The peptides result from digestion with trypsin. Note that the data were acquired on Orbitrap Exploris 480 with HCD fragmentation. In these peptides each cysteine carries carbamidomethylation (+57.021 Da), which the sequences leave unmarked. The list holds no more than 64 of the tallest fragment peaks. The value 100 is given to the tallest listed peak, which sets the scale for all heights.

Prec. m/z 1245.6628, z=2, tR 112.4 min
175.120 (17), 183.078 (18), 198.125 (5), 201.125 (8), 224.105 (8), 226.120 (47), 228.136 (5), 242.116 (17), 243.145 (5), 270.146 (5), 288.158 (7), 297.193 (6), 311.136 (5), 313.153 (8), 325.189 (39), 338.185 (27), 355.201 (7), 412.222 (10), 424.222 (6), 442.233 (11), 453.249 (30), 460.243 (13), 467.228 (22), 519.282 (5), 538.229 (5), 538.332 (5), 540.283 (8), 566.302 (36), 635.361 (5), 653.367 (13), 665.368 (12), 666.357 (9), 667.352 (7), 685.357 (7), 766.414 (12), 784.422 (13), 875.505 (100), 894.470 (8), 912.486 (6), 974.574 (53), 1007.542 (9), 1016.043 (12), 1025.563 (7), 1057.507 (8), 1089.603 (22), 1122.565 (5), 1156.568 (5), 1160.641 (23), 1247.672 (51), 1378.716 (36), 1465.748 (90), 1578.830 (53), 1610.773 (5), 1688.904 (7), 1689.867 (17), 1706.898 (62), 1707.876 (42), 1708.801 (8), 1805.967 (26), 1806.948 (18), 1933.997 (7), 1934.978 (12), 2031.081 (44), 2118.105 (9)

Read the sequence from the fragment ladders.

Precursor m/z 1245.6628 at 2+ works out to 2489.311 Da neutral mass.

Here is the y series, read from the C-terminus and starting from water plus a proton (19.018):
y1 175.120: +156.102 = R
y2 338.185: +163.065 = Y
y3 467.228: +129.043 = E
y4 566.302: +99.074 = V
y5 665.368: +99.066 = V
y7 875.505: +210.137 = a gap, perhaps L/I + P
y8 974.574: +99.069 = V
y9 1089.603: +115.029 = D
y10 1160.641: +71.038 = A
y11 1247.672: +87.031 = S
y12 1378.716: +131.044 = M
y13 1465.748: +87.032 = S
y14 1578.830: +113.082 = L/I
y15 1706.898: +128.068 = Q
y16 1805.967: +99.069 = V
y18 2031.081: +225.114 = a gap, perhaps P + Q
y19 2118.105: +87.024 = S
Delta (MH+ - last y): 372.21 = an unread stretch

Starting from a proton (1.007), the b series reads from the N-terminus:
b 460.243: +459.236 = an unread stretch
b 685.357: +225.114 = a gap, perhaps P + Q
b 784.422: +99.065 = V
b 912.486: +128.064 = Q
b 1025.563: +113.077 = L/I

These singly charged ions give only part of the sequence: {372.21}S{225.114}VQLSMSADV{210.137}VVEYR. Each L may be isoleucine.

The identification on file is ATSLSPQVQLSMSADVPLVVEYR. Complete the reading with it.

372.21 Da is ATSL, whose residues add up to 372.201.
225.114 Da is PQ, whose residues add up to 225.111.
210.137 Da is PL, whose residues add up to 210.137.
Peptide mass: 2489.284 Da (calculated).

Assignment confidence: strong
Fragment annotation: 175.120: y1; 198.125: int. PQ-CO; 201.125: int. SL; 226.120: int. PQ; 228.136: int. QV; 242.116: b3-H2O; 270.146: int. SLS-H2O; 288.158: int. SLS; 313.153: int. SPQ; 325.189: int. PQV; 338.185: y2; 355.201: b4-H2O; 412.222: int. SPQV; 442.233: b5-H2O; 453.249: int. PQVQ; 460.243: b5; 467.228: y3; 538.332: int. PLVVE; 566.302: y4; 653.367: int. PQVQLS; 665.368: y5; 667.352: b7-H2O; 685.357: b7; 766.414: b8-H2O; 784.422: b8; 875.505: y7; 894.470: b9-H2O; 912.486: b9; 974.574: y8; 1016.043: y18 2+; 1025.563: b10; 1089.603: y9; 1160.641: y10; 1247.672: y11; 1378.716: y12; 1465.748: y13; 1578.830: y14; 1689.867: y15-NH3; 1706.898: y15; 1805.967: y16; 2031.081: y18; 2118.105: y19